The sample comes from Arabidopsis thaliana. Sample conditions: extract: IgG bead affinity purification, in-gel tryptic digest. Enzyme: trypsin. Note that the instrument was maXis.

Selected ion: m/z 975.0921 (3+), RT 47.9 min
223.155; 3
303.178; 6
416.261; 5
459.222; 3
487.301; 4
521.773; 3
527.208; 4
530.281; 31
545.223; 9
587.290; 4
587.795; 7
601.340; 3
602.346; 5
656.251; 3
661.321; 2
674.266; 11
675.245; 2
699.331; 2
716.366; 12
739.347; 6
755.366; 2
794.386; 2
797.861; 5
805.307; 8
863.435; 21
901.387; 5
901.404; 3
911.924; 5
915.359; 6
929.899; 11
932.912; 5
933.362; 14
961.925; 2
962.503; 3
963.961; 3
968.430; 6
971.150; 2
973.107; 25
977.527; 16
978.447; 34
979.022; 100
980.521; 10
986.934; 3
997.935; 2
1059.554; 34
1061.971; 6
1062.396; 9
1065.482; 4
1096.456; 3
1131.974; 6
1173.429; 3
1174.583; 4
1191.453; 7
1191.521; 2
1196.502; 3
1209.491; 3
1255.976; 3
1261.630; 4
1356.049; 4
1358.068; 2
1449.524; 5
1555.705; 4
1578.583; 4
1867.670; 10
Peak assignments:
m/z 901.39: y15++
m/z 929.90: y16++ +G
m/z 1131.97: y19++ +C[Carbamidomethyl]MI
m/z 1196.50: y20++ +E
m/z 1356.05: y23++ +TSM
m/z 661.32: b6+
m/z 1065.48: b9+ +C[Carbamidomethyl]MI
What it could be:
- IVTSMEC[Carbamidomethyl]MIGPEGDLTETTEEQC[Carbamidomethyl]HR (confidence 0.60)
Neutral mass: 2922.254 Da
Likely co-fragmented peptide: GEETQEMQEEEEESSDPVFDNAIQR (3+, m/z 976.08): y2+ 303.18, y3+ 416.26, y4+ 487.30, b5+ 545.22, y5+ 601.34, b6+ 674.27, y6+ 716.37, b7+ 805.31, y7+ 863.44, b8+ 933.36, y8+ 962.50, y9+ 1059.55, y10+ 1174.58, b10+ 1191.45, b12+ 1449.52, b13+ 1578.58, b16+ 1867.67